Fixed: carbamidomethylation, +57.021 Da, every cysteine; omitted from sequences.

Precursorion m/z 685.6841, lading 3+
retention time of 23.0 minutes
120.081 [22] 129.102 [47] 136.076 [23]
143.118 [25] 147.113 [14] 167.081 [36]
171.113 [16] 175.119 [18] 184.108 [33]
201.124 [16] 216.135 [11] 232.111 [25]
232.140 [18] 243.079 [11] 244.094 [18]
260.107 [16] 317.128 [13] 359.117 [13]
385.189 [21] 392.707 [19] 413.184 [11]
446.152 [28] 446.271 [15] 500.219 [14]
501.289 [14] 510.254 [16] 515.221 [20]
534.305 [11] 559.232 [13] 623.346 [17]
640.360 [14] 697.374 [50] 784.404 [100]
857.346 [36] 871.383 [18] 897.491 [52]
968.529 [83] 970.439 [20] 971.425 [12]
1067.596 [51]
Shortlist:
1. QMGLSDQDIVALSGGHTLGR: 0.99
Calculated monoisotopic mass: 2054.0215 Da | Error: +4.4 ppm | Cleavages seen: 10 of 19 | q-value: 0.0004 | Observed mass: 2054.030 Da
Ion assignments:
| m/z | ion |
|---|---|
| 784.404 | y8 |
| 968.529 | y10 |
| 897.491 | y9 |
| 1067.596 | y11 |
| 697.374 | y7 |
| 857.346 | b8-H2O |
| 446.152 | int. SDQD |
| 232.111 | a2 |
| 143.118 | int. GL-CO |
| 970.439 | b9-H2O |
| 392.707 | y8^2 |
| 175.119 | y1 |
| 244.094 | int. DQ |
| 232.140 | y2 |
| 201.124 | int. LS |
| 171.113 | int. GL |
| 260.107 | b2 |
| 446.271 | y4 |
| 500.219 | b5-NH3 |
| 359.117 | int. DQD |
| 317.128 | b3 |
| 413.184 | b4-NH3 |
| 243.079 | b2-NH3 |
| 534.305 | y11^2 |

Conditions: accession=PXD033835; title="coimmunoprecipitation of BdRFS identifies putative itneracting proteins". The material is from Brachypodium distachyon. Sample details: material: leaf; health: healthy; extract: co-immunoprecipitation eluate, in-gel trypsin digest. Proteins were digested with trypsin. Fragmentation was carried out by HCD, with Q Exactive HF as the instrument.